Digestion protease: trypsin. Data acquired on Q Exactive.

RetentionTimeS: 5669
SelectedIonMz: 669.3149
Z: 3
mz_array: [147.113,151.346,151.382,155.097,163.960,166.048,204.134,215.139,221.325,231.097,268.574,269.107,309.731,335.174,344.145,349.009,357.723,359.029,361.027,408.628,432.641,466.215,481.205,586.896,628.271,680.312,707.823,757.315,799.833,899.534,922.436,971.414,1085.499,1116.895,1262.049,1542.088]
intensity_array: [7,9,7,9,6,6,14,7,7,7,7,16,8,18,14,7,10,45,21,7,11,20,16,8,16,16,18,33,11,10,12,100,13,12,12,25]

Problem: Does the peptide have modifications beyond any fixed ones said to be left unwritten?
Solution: Yes, as follows: deamidation on N1.

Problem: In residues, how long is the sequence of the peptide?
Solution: The peptide has 17 residues.

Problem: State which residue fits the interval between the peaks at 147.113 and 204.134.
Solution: Taking the difference yields 57.021, in agreement with glycine (G), residue mass 57.021.

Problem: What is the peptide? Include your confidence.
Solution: N(deam)DFLHEVDIIEDVMMGK, fairly high

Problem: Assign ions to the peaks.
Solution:
y1+ +K	147.113
y2+ +G	204.134
y3+ +M	335.174
y4+ +M	466.215
y6+ +DV	680.312
y8+ +IE	922.436
b5+	628.271
b6+ +E	757.315
b8+ +VD	971.414
int. EVD	344.145
int. HEVD	481.205

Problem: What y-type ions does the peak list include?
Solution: y1, y2, y3, y4, y6 and y8.

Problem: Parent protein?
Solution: Phenylalanine--tRNA ligase beta subunit (pheT, A0A0B7GSH2, Treponema phagedenis), residues 369 to 385 (other genes whose proteins hold it: 2).

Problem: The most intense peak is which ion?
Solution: The ion b8+ gives the peak at m/z 971.414; it corresponds to the first 8 residues (NDFLHEVD), charge 1+.